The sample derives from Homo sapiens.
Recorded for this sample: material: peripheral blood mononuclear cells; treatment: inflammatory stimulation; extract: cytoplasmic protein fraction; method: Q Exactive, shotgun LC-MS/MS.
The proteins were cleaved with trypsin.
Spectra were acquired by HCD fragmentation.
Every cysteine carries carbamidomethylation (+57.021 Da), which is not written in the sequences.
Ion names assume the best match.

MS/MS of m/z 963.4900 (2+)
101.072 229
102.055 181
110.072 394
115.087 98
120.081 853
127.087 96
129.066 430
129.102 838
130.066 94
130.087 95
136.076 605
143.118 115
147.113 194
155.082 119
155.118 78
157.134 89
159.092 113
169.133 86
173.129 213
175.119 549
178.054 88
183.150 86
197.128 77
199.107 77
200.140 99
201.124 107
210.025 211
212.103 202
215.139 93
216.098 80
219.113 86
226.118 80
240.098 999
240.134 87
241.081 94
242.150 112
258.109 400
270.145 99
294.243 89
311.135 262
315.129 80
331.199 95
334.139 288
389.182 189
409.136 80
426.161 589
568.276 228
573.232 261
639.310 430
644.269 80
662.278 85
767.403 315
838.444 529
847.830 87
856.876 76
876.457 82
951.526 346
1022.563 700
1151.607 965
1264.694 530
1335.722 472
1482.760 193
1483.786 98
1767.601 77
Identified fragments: b2-H2O 240.098; y10 1151.607; Imm-F 120.081; y9 1022.563; Imm-Y 136.076; b4-H2O 426.161; y1 175.119; y11 1264.694; y7 838.444; y12 1335.722; y5 639.310; b2 258.109; y8 951.526; y6 767.403; internal-ADF 334.139; b3-H2O 311.135; b5-H2O 573.232; Imm-Q 101.072; y4 568.276; a1 102.055; internal-AK 200.140; b2-NH3 241.081; internal-FA 219.113; b6 662.278; b6-H2O 644.269; internal-QAD 315.129
Sequences that fit:
1) EQADFAIEALAKATYER - 0.45
2) EQADFALEALAKATYER - 0.45
The sequence fits with Ile and with Leu.
Observed mass: 1924.965 Da